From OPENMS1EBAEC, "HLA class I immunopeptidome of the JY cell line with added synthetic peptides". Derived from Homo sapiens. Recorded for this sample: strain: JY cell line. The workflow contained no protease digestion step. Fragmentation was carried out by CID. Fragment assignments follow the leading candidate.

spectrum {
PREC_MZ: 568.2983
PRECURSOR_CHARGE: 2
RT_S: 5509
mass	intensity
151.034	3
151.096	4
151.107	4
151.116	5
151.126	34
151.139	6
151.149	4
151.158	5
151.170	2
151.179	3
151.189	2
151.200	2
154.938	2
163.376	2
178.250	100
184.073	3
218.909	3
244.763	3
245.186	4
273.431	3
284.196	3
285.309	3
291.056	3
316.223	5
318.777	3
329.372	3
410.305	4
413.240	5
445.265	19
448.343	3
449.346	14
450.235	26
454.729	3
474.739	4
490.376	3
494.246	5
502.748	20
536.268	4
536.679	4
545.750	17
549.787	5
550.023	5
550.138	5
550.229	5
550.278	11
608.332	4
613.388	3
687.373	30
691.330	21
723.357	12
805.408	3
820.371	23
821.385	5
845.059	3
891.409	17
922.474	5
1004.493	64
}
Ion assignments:
| m/z | ion |
|---|---|
| 1004.49 | b9 |
| 820.37 | b7 |
| 691.33 | b6 |
| 445.27 | y4 |
| 891.41 | b8 |
| 723.36 | y6 |
| 413.24 | b4 |
| 316.22 | y3 |
| 245.19 | y2 |
| 608.33 | y5 |
| 284.20 | b3 |
Best match: GLIEDYEALL 99%
Modifications: none
Elemental formula: C52H82N10O18
Precursor mass error: +1.0 ppm
Matched intensity: 31%
Bonds covered: 7 of 9
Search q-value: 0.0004
From protein: CDK5 regulatory subunit-associated protein 2 (CDK5RAP2, Q96SN8)